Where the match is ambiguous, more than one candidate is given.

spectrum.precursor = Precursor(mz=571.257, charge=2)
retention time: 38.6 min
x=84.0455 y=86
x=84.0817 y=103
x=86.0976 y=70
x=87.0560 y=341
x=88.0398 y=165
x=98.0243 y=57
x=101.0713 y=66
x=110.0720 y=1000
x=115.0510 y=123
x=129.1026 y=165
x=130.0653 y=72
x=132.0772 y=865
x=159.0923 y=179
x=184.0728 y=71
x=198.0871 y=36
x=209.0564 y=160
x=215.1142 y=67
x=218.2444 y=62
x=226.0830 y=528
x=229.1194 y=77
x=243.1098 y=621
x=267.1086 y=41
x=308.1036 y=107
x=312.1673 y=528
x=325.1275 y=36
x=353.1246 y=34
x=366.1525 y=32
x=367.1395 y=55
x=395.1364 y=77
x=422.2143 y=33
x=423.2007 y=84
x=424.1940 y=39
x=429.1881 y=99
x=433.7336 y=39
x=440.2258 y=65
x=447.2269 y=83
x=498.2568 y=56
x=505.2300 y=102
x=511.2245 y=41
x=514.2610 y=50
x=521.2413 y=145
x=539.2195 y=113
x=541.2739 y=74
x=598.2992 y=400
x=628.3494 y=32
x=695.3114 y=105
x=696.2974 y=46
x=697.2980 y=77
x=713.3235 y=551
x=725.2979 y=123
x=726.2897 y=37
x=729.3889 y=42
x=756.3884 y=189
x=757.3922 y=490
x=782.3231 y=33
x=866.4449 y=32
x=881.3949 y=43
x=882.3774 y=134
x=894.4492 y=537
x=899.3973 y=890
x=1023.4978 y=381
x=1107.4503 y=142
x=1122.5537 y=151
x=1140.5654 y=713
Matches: {"NQWDGTQHGV": 0.99}
Modifications: none
Chemical formula: C48H68N16O17
Calculated mass: 1140.4948 Da
Cleavages seen: 6 of 9
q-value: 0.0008
Precursor neutral mass: 1140.499 Da
Residues the ladder does not order: N1-Q2, H8-V10
Peak labels:
y3 312.1673
y4 440.2258
y5 541.2739
y6 598.2992
y7 713.3235
y8 899.3973
b2 243.1098
b3 429.1881
y4-H2O 422.2143
y4-NH3 423.2007
y7-H2O 695.3114
y7-NH3 696.2974
y8-H2O 881.3949
y8-NH3 882.3774
y9-H2O²⁺ 505.2300
b2-NH3 226.0830
a1 87.0560
a2 215.1142
internal-GTQH 424.1940
imm(Q-NH3) 84.0455
imm(D) 88.0398
imm(Q) 101.0713
imm(H) 110.0720
imm(W) 159.0923

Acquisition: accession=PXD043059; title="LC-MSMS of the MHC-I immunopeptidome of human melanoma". Derived from Homo sapiens. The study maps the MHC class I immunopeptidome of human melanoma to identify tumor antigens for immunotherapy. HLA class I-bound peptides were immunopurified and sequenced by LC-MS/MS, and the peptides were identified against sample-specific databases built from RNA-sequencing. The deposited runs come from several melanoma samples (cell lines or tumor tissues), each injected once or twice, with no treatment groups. Sample details: extract: MHC class I immunoprecipitated peptides. The peptides were analyzed without enzymatic digestion. Instrument used: orbitrap.